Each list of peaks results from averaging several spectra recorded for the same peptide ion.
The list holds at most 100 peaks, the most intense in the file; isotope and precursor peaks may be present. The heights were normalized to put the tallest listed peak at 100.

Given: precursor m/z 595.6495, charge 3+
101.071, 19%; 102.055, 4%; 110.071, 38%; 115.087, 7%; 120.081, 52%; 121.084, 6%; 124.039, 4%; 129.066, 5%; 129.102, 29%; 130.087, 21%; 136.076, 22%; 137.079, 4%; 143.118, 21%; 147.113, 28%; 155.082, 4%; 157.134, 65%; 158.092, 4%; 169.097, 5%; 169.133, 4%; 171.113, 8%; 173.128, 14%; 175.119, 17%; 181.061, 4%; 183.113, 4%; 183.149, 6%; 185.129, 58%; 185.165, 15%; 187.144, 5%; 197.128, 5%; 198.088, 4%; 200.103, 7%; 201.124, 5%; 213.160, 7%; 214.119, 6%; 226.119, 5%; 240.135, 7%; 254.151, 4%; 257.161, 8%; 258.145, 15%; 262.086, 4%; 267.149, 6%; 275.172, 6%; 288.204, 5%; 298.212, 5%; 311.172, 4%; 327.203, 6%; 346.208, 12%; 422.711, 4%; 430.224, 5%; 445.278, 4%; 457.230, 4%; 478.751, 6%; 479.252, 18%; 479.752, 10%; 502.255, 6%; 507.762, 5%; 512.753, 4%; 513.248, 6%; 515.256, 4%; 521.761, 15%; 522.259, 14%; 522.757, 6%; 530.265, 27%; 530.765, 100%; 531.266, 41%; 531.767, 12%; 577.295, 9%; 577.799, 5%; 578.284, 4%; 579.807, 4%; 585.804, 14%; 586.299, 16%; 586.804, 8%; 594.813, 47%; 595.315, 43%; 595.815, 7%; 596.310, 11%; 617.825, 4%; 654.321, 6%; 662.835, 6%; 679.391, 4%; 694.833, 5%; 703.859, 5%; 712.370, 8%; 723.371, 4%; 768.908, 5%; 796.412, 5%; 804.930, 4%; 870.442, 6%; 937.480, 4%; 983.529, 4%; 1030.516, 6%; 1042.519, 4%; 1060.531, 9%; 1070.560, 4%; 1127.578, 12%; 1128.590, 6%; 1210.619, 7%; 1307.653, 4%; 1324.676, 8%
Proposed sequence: IAIVNM[+15.9949]GSLFQQVAQK, carrying a sodium ion in place of a proton (+21.982 Da) at an undetermined site
Confidence: almost certain
Source protein: Chaperone protein Skp (skp, P0AEU7) | Location: 24-39 | Organism: Escherichia coli
Fragment annotation:
y1: 169.097
y6: 723.371
y7: 870.442
y8: 983.529
y9: 1070.560
y10: 1127.578
y12++: 694.833
b2: 185.129
b3: 298.212
y5-NH3: 578.284
y11-CH4SO: 1210.619
y12-CH4SO: 1324.676
y12-CH4SO++: 662.835
a2: 157.134
internal GSL-H2O: 240.135
internal GSL: 258.145
internal IVN: 327.203
Q immonium: 101.071
F immonium: 120.081
F immonium iso1: 121.084
y10 iso1: 1128.590

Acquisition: Organism(s): Escherichia coli. Method used for fragmentation: HCD.